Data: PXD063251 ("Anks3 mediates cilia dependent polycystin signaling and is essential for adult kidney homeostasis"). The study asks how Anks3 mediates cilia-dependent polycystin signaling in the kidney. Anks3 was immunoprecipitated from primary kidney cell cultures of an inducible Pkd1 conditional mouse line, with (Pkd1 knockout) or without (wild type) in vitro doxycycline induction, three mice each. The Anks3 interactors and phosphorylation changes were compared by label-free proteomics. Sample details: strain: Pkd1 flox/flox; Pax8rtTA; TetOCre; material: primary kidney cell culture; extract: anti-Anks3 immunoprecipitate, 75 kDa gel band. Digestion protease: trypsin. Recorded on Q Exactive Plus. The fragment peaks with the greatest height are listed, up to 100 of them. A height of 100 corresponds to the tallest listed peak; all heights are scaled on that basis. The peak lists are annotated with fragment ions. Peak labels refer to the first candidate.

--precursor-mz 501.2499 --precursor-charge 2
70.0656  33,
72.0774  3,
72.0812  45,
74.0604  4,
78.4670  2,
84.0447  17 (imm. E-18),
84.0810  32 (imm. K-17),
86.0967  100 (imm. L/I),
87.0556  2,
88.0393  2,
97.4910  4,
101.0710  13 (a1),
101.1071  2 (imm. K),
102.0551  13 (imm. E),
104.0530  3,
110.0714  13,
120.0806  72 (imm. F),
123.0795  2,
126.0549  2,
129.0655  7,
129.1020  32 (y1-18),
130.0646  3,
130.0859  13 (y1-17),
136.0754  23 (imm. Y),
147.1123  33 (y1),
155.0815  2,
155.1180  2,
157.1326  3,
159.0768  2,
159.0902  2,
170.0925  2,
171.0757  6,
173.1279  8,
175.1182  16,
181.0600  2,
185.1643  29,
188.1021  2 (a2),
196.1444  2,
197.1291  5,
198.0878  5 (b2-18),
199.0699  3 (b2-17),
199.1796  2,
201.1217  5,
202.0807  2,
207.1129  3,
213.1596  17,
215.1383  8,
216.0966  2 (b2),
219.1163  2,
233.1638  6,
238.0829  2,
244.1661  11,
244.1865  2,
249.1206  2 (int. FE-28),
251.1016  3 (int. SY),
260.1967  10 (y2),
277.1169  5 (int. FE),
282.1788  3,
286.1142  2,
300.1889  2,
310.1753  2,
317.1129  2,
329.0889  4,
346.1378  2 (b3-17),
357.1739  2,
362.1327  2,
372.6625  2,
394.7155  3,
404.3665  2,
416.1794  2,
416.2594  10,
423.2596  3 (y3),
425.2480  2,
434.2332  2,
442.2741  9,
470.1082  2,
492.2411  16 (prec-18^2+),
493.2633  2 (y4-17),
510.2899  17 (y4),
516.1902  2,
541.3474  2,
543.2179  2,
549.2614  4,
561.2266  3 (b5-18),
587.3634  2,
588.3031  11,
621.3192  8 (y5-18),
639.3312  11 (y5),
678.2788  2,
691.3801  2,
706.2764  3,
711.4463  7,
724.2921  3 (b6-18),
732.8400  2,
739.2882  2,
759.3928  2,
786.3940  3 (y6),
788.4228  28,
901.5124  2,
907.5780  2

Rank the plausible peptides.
{"QSFESYLK": "very high"}
Another precursor seems to contribute: VLSIGDGIAR, 2+, precursor 500.79. Ions: y1 = 175.12 | b2 = 213.16 | b3 = 300.19 | y4 = 416.26 | y6 = 588.30 | y8 = 788.42 | y9 = 901.51